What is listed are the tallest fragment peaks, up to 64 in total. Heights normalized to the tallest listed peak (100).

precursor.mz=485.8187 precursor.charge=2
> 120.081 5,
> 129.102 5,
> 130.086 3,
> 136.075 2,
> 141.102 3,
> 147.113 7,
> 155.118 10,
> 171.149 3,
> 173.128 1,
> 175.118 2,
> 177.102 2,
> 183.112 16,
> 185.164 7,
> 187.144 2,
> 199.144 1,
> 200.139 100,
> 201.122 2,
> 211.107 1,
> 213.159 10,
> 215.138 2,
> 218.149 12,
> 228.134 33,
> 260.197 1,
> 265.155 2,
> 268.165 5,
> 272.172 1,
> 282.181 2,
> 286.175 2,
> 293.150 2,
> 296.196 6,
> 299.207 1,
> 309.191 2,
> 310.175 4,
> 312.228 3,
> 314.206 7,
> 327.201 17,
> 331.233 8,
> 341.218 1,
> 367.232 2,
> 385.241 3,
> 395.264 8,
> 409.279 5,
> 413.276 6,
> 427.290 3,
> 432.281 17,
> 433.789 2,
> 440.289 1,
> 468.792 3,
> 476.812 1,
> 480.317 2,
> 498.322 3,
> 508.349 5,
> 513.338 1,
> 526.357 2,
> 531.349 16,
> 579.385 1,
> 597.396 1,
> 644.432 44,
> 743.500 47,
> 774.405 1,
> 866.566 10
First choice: NLVLVTIAK
Estimated probability: 99%
PTMs: none
Chemical formula: C45H83N11O12
Error: +0.6 ppm
Share of listed intensity explained: 78%
Backbone bonds with an ion: 7 of 8
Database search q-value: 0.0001
Neutral mass: 969.623 Da
Order taken from the database: N1-L2
Peak assignments: 200.139 a2, 743.500 y7, 644.432 y6, 228.134 b2, 327.201 b3, 432.281 y4, 531.349 y5, 218.149 y2, 213.159 LV internal, 331.233 y3, 185.164 LV-CO internal, 314.206 y3-NH3, 147.113 y1, 413.276 VLVT internal, 129.102 y1-H2O, 268.165 TIA-H2O internal, 310.175 b3-NH3, 130.086 y1-NH3, 312.228 VLV internal, 427.290 LVTI internal, 385.241 VTIA internal, 201.122 y2-NH3, 309.191 b3-H2O, 187.144 TI-CO internal, 286.175 TIA internal, 215.138 TI internal, 211.107 b2-NH3, 299.207 a3, 440.289 b4, 476.812 precursor-H2O²⁺, 513.338 y5-H2O

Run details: Sample species: Marchantia polymorpha. Cleavage enzyme: trypsin. For these measurements the instrument was Q Exactive Plus and fragmentation was done by HCD.